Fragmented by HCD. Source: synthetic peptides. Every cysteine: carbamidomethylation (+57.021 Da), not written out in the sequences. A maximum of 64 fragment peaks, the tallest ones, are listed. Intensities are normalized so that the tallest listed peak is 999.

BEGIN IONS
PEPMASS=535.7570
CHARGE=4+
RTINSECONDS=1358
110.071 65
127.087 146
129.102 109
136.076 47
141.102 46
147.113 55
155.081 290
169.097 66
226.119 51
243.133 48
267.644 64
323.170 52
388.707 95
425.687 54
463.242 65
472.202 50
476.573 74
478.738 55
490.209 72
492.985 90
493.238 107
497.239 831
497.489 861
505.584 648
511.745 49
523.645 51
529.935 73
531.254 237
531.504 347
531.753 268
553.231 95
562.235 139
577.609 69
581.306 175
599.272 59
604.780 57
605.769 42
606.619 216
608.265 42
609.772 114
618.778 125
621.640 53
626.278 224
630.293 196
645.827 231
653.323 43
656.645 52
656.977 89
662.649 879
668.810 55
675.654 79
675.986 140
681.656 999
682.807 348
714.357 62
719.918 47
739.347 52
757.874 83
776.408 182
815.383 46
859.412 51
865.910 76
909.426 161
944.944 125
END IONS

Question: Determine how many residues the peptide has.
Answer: Length: 20 residues.

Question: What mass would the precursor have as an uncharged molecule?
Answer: 2138.999 Da, which is the difference m/z − 1.00728 multiplied by 4.

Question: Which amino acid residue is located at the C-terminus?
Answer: K, lysine.

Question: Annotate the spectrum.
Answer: 147.113 y1 +K, 463.242 y3 +CR, 267.644 y4 2+ +A, 776.408 y6 +LE, 388.707 y6 2+, 581.306 y10 2+, 645.827 y11 2+ +E, 714.357 y12 2+ +H, 476.573 y12 3+, 757.874 y13 2+ +S, 505.584 y13 3+, 815.383 y14 2+ +D, 865.910 y15 2+ +T, 577.609 y15 3+, 909.426 y16 2+ +S, 606.619 y16 3+, 944.944 y17 2+ +A, 630.293 y17 3+, 662.649 y18 3+ +P, 497.239 y18 4+, 681.656 y19 3+ +G, 155.081 b2 +PG, 323.170 b4 +PA, 626.278 b7 +STD, 425.687 b9 2+ +SH, 490.209 b10 2+ +E, 562.235 b12 2+ +GS, 618.778 b13 2+ +L, 682.807 b14 2+ +Q, 739.347 b15 2+ +L, 129.102 y1-H2O, 493.238 b6-H2O, 608.265 b7-H2O, 553.231 b12-H2O 2+, 609.772 b13-H2O 2+, 127.087 a2, 531.254 precursor-H2O 4+, 531.504 precursor-NH3 4+, 141.102 int(PA-CO), 169.097 int(PA), 226.119 int(GPA), 243.133 int(LE), 472.202 int(PASTD), 110.071 imm. H, 497.489 y18 4+ isotope, 531.753 precursor-NH3 4+ isotope

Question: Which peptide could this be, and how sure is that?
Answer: PGPASTDSHEGSLQLEACRK [secure]